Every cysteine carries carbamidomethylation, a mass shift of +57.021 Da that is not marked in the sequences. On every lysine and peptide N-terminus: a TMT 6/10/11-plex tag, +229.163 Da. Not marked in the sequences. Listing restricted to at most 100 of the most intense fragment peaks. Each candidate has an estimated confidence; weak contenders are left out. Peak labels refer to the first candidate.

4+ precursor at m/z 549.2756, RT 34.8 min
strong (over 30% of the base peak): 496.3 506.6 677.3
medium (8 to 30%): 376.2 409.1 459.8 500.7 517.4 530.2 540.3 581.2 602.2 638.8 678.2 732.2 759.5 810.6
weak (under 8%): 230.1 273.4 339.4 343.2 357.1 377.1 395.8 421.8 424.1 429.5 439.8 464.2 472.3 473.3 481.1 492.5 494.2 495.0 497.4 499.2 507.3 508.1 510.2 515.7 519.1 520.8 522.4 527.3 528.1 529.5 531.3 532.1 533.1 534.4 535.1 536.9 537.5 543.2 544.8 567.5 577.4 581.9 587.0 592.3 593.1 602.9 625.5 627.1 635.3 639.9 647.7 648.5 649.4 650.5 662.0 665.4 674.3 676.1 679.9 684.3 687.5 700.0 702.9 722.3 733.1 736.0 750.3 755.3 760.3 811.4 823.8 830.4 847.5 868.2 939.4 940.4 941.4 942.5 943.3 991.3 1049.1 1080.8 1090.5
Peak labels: b8^2 at 459.8; y10^2 or y5-H2O at 496.3; y16-H2O^3 at 500.7; y16^3 at 506.6; b9^2 at 517.4; b4 at 530.2; y12^2 at 581.2; b11^2 at 602.2; y13^2 at 638.8; y14^2 at 674.3; b5 at 677.3; b5 13C at 678.2; y7 at 684.3; y15^2 at 702.9; y16^2 at 759.5; b10 at 1090.5
Peptide: GVSGFP[+15.9949]GADGIP[+15.9949]GHP[+15.9949]GQGGPR (confidence 70%)
Measured neutral mass: 2193.073 Da

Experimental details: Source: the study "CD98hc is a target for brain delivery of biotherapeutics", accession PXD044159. The sample analysed here came from Homo sapiens. Digestion protease: trypsin. Mass spectrometer Orbitrap Fusion, fragmentation CID. Low-resolution MS/MS; allow 0.5 m/z on fragment masses.